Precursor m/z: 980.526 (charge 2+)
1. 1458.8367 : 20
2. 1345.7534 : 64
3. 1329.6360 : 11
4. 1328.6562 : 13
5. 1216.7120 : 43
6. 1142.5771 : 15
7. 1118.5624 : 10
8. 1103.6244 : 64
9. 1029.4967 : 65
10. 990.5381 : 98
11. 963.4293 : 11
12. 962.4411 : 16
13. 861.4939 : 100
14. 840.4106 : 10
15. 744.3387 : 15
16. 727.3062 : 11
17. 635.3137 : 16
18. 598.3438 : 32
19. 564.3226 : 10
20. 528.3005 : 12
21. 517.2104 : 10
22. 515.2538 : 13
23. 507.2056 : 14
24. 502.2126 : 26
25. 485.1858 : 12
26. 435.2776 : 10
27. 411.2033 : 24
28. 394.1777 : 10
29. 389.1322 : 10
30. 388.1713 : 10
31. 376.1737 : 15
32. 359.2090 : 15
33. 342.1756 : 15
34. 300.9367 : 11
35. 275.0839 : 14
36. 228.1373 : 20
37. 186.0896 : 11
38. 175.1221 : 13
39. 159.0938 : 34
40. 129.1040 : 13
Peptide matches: {"INNC(cam)IELIEPSIEFLR": 0.99}
Molecular formula: C87H142N22O27S
Monoisotopic mass: 1959.0135 Da
Matched intensity: 58%
Protein's organism: Carnobacterium maltaromaticum
Neutral mass: 1959.037 Da
Order not fixed by the main ion series: I1-N2, N3-C4, P10-I12, F14-L15
Peak labels: [(175.12, "y1"), (435.28, "y3"), (564.32, "y4"), (861.49, "y7"), (990.54, "y8"), (1103.62, "y9"), (1216.71, "y10"), (1345.75, "y11"), (1458.84, "y12"), (228.14, "b2"), (502.21, "b4"), (744.34, "b6"), (485.19, "b4-NH3"), (840.41, "b7-NH3"), (275.08, "internal NC(cam)"), (388.17, "internal NC(cam)I"), (517.21, "internal NC(cam)IE")]

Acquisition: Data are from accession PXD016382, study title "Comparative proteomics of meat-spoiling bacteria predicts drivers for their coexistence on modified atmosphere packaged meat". Experimental condition: material: bacterial cells; medium: meat simulation medium; time: exponential growth phase. Cleaved with trypsin. Fragmentation: HCD; instrument: Q Exactive HF-X.